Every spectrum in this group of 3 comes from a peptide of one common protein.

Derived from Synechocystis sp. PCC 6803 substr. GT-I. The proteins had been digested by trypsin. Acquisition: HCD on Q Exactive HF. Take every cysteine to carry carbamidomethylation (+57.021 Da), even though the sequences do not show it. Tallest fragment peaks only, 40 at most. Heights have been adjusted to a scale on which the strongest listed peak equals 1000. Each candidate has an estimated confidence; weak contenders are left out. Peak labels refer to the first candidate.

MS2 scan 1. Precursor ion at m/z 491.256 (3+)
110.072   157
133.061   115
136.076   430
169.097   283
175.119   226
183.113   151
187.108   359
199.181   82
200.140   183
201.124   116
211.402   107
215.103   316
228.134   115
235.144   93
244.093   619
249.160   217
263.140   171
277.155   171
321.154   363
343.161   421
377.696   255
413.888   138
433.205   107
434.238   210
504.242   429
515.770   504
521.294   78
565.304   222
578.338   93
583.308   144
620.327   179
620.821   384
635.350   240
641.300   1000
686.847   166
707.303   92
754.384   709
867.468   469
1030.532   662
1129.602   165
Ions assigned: 641.300 y5, 754.384 y6, 1030.532 y8, 244.093 internal-DQ, 515.770 y8^2, 867.468 y7, 136.076 Y immonium, 504.242 y4, 343.161 b3, 620.821 y10-NH3^2, 321.154 y5^2, 187.108 a2, 215.103 b2, 377.696 y6^2, 175.119 y1, 565.304 y9^2, 249.160 internal-YL-CO, 434.238 y7^2, 200.140 internal-QV-CO, 620.327 y10-H2O^2, 263.140 internal-VY, 277.155 internal-YL, 686.847 y11^2, 1129.602 y9, 110.072 H immonium, 228.134 internal-QV, 433.205 y3, 235.144 internal-VY-CO
Assignment: VDQVYLIHAEER
Probability: 99%

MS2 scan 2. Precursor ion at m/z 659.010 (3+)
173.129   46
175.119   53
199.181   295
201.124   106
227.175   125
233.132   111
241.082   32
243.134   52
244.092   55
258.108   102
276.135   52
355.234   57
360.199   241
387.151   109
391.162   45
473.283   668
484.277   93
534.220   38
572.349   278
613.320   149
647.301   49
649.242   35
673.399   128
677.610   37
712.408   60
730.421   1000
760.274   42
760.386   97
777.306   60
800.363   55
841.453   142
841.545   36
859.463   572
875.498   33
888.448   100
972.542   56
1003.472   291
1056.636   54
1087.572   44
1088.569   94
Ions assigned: 730.421 y7, 473.283 y4, 859.463 y8, 199.181 a2, 1003.472 b8, 572.349 y5, 360.199 y3, 613.320 b5, 841.453 y8-H2O, 673.399 y6, 227.175 b2, 387.151 internal-QEE, 201.124 internal-TV, 258.108 internal-QE, 888.448 b7, 760.386 b6, 484.277 b4, 712.408 y7-H2O, 355.234 b3, 972.542 y9, 244.092 internal-QD, 175.119 y1, 276.135 internal-FQ, 243.134 internal-LE, 173.129 internal-TV-CO, 391.162 internal-FQD, 1087.572 y10, 534.220 internal-QEEF
Assignment: IIQEEFQDLEGTVLNAR
Probability: 99%

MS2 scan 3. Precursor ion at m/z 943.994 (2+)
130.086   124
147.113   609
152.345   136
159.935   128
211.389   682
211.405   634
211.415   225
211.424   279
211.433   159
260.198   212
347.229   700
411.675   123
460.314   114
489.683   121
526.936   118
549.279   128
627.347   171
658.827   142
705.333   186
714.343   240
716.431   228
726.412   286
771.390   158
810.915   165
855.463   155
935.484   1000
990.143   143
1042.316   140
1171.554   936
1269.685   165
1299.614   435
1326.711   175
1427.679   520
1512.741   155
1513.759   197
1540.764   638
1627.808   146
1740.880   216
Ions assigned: 935.484 p-NH3^2, 1171.554 b10, 347.229 y3, 1540.764 b13, 147.113 y1, 1427.679 b12, 1299.614 b11, 726.412 b6, 714.343 b12^2, 716.431 y6, 1740.880 b15, 260.198 y2, 705.333 b12-H2O^2, 627.347 b5, 855.463 b7, 1627.808 b14, 130.086 y1-NH3, 460.314 y4
Assignment: RIVEEVENSDQQISLK
Probability: 99%

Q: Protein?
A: Transcription termination/antitermination protein NusA (nusA, P72688).

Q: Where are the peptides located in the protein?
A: RIVEEVENSDQQISLK (78-93), IIQEEFQDLEGTVLNAR (142-158), VDQVYLIHAEER (323-334).

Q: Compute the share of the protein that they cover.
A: 45 out of 458 residues (10%).